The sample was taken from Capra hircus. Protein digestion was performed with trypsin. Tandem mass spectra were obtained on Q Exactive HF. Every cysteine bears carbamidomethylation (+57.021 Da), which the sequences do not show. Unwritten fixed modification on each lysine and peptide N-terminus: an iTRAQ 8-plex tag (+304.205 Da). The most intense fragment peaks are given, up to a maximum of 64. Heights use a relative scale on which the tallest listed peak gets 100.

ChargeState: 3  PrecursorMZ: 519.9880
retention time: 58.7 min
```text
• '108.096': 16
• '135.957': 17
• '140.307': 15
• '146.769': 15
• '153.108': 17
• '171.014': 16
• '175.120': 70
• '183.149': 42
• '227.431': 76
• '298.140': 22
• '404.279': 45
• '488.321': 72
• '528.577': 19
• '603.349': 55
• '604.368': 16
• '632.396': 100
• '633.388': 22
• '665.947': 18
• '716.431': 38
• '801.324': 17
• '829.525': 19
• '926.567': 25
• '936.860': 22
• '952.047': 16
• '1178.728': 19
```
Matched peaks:
  632.396 b3
  488.321 y4
  175.120 y1
  603.349 y5
  404.279 b1
  716.431 y6
  926.567 y8
  829.525 y7
Matches:
#1 VDLPLIDSLIR 99%
Matched intensity: 52%; Cleavages seen: 7 of 10; Precursor neutral mass: 1556.942 Da; Residues the ladder does not order: D2-L3, S8-I10